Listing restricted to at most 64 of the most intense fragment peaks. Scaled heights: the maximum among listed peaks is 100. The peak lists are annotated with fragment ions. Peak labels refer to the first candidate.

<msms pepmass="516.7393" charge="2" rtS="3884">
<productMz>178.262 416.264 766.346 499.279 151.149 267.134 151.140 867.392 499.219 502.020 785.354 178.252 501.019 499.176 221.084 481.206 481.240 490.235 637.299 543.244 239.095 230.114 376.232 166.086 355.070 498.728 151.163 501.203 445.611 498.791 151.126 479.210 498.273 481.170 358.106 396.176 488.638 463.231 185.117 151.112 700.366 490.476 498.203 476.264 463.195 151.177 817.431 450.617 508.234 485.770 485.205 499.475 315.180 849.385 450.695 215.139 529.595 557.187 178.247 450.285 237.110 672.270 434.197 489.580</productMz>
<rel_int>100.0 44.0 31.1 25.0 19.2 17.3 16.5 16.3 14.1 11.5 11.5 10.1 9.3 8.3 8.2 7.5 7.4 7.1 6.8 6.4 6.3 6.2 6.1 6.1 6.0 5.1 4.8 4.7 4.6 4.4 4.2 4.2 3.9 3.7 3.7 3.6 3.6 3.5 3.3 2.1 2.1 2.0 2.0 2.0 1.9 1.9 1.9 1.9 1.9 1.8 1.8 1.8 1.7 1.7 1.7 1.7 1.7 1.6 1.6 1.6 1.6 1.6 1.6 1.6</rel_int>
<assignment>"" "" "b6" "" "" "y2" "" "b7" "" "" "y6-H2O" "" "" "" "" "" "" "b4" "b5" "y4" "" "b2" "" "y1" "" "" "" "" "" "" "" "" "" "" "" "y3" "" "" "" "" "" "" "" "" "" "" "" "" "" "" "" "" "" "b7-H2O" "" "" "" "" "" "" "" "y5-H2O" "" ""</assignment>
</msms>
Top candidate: TQIM(+15.99)FETF (confidence 99%)
Theoretical neutral mass: 1031.4634 Da
Precursor mass error: +0.6 ppm
Share of listed intensity explained: 23%
Bonds covered: 5 of 7
Measured neutral mass: 1031.464 Da
Stretches of unproven order: T1-Q2, I3-M4

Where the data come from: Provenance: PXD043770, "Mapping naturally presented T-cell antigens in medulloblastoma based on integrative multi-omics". This one is from Homo sapiens. Recorded for this sample: material: brain tumor tissue; clinical group: medulloblastoma; extract: HLA class I immunoprecipitation (W6/32). Prep note: protease digestion skipped. Precursors were fragmented using CID; instrument: Orbitrap Fusion Lumos.